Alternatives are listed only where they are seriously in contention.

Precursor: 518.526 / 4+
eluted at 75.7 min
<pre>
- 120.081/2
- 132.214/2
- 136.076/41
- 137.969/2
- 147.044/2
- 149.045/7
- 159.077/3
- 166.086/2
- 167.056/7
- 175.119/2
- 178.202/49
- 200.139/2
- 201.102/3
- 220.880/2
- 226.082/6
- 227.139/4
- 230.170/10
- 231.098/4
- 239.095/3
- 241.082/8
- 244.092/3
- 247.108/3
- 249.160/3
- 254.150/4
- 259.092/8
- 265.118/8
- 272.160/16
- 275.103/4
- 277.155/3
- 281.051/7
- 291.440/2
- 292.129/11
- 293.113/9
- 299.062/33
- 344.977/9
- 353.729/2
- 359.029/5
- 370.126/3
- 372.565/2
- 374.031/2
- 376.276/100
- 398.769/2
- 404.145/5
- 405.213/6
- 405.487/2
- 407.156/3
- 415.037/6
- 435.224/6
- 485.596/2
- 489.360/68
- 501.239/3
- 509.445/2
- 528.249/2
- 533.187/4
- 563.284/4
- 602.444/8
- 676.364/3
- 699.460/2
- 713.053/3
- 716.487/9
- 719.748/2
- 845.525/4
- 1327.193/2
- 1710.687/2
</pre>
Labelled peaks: Imm-Y (136.08), b2 (159.08), int(EN-H2O) (226.08), cleaved tag (230.17), int(EE-CO) (231.10), int(EE-H2O) (241.08), int(EN) (244.09), int(IY-CO) (249.16), b3-H2O (254.15), int(EE) (259.09), int(EY-CO) (265.12), b3 (272.16), int(EY-H2O) (275.10), int(IY) (277.16), int(YQ) (292.13), int(EY) (293.11), y1 (376.28), int(IYQ) (405.21), int(YEN) (407.16), b4 (435.22), y2 (489.36), b5 (563.28), y3 (602.44), b6 (676.36), y4-NH3 (699.46), y4 (716.49), y5 (845.53)
Ranked matches:
1) SAIYQLEEEYENLLK[+229.1629] (confidence 0.99)
Formula: C91[13C]4H148N19[15N]O31; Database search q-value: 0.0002; Residues whose order the peaks leave open: S1-A2, E7-Y10

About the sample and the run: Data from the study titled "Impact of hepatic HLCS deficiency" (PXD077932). The material is from Mus musculus. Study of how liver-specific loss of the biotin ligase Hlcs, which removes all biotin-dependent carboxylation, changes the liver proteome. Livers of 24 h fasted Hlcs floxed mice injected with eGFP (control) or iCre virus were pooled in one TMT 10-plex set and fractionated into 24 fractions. Sample conditions: run type: fraction series; material: liver; genotype: Hlcs floxed; time: 24 h fasted; tmt mix: eGFP-injected control and iCre-injected Hlcs liver knockout; fraction: 20. Proteolytic enzyme: trypsin. Measured on Orbitrap Fusion Lumos (HCD).